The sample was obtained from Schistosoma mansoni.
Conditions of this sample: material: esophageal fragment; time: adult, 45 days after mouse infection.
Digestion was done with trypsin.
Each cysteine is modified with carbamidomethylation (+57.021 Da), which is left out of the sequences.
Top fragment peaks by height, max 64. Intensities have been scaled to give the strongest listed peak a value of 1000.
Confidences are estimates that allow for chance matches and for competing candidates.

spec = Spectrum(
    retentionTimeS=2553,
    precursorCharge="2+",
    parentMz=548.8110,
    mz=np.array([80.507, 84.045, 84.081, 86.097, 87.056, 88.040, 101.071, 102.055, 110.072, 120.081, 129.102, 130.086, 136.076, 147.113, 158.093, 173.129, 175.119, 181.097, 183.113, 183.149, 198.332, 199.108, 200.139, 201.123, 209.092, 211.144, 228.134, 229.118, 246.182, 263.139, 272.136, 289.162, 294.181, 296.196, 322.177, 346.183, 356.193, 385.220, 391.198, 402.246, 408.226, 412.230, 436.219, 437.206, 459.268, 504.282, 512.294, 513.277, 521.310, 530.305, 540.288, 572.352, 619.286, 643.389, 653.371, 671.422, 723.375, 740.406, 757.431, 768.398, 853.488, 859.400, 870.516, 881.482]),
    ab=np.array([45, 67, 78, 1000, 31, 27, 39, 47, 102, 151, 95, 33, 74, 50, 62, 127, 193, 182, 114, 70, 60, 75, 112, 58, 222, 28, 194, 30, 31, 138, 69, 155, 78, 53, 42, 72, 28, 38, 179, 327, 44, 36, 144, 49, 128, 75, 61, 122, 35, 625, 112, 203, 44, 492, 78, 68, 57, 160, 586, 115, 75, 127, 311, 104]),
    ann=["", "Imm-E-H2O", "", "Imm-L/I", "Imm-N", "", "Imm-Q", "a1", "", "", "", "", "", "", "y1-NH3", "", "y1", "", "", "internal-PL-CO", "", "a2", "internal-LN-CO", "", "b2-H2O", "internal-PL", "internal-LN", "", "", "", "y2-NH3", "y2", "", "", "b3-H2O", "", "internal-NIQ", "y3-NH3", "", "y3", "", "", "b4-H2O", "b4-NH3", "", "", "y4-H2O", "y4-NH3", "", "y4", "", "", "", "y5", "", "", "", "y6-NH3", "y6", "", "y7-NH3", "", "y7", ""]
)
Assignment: EPLNIQLNR
Probability: 99%
Formula: C47H81N15O15; Monoisotopic mass: 1095.6037 Da; Matched intensity: 64%; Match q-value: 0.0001; Order not shown by the fragments: E1-P2